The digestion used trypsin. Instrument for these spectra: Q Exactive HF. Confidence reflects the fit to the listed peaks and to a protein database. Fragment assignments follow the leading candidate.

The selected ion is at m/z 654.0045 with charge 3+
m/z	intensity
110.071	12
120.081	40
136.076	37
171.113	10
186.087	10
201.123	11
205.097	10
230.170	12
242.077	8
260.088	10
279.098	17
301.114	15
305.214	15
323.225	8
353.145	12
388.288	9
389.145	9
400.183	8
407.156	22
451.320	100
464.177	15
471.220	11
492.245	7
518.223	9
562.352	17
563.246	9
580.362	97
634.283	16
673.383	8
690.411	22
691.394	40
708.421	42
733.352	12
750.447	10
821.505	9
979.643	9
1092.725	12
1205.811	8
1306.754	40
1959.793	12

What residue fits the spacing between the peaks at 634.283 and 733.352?
gap=99.069; residue=valine (V); residue mass=99.068

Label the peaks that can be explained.
y_1 +K[+304.2071]	451.320
y_2 +E	580.362
y_3 +Q	708.421
y_4 +L	821.505
b_2 +YD	279.098
b_4 +GQ	464.177
b_5 +V	563.246
b_6 +A	634.283
b_7 +V	733.352
y_2-H2O	562.352
y_3-H2O	690.411
y_3-NH3	691.394
internal-VA	171.113
internal-GQ	186.087
internal-FG	205.097
internal-GSD-H2O	242.077
internal-GSD	260.088
internal-DGQ	301.114
internal-DGQV	400.183
internal-FGSD	407.156
immonium F	120.081
immonium Y	136.076
intact tag	305.214

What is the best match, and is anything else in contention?
YDGQVAVFGSDLQEK[+304.2071], very likely

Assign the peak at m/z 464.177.
m/z 464.177 is identified as b_4, representing the first 4 residues (YDGQ), charge 1+.

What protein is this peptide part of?
Ubiquitin-like modifier-activating enzyme 1 (Uba1, Q5U300), residues 451 to 465 (other genes whose proteins hold it: 3).